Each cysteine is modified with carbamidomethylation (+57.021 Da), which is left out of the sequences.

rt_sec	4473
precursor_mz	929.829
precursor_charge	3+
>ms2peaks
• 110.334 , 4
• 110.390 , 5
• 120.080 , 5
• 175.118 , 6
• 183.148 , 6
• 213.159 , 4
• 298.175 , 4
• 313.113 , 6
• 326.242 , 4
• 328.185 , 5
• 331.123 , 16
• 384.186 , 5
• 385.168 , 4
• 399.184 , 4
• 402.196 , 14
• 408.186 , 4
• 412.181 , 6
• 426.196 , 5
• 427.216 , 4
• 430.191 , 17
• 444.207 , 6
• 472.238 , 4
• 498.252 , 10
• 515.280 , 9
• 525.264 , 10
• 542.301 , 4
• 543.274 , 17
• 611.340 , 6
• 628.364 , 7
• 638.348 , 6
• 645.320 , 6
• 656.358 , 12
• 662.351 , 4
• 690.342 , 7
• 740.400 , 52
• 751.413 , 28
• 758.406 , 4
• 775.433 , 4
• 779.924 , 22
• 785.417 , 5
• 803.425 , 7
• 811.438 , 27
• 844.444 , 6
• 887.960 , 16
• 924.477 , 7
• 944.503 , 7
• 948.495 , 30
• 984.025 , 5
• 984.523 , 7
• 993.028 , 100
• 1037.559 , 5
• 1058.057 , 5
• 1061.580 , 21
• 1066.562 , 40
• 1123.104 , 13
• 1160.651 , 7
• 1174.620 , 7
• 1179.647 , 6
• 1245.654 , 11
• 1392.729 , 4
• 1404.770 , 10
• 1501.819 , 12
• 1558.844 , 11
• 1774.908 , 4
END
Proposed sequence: AGSDVLLFPLSEGPPFVIHAPTGPVNR, secure, 99%
Modifications: none
Molecular formula: C129H199N33O36
Backbone bonds with an ion: 18 of 26
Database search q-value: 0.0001
Peptide ends: one end was not made by the enzyme
Assigned peaks:
* 120.080 = Imm-F
* 175.118 = y1
* 213.159 = int. VL
* 298.175 = int. PLS
* 313.113 = b4-H2O
* 326.242 = int. VLL
* 328.185 = int. DVL
* 331.123 = b4
* 402.196 = a5
* 412.181 = b5-H2O
* 427.216 = int. PLSE
* 430.191 = b5
* 515.280 = a6
* 525.264 = b6-H2O
* 542.301 = y5
* 543.274 = b6
* 628.364 = a7
* 638.348 = b7-H2O
* 656.358 = b7
* 740.400 = y7
* 751.413 = y14^2
* 775.433 = a8
* 779.924 = y15^2
* 785.417 = b8-H2O
* 803.425 = b8
* 811.438 = y8
* 844.444 = y16^2
* 887.960 = y17^2
* 944.503 = y18^2
* 948.495 = y9
* 984.025 = y19-H2O^2
* 984.523 = y19-NH3^2
* 993.028 = y19^2
* 1058.057 = y20-NH3^2
* 1061.580 = y10
* 1066.562 = y20^2
* 1123.104 = y21^2
* 1160.651 = y11
* 1179.647 = y22^2
* 1404.770 = y13
* 1501.819 = y14
* 1558.844 = y15
* 1774.908 = y17

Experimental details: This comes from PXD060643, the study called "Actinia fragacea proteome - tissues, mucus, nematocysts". The sample was taken from Actinia fragacea. Sample details: extract: SDT buffer protein extract, trypsin digest. Digest: trypsin. The spectra come from Q Exactive HF, and fragmentation was by HCD.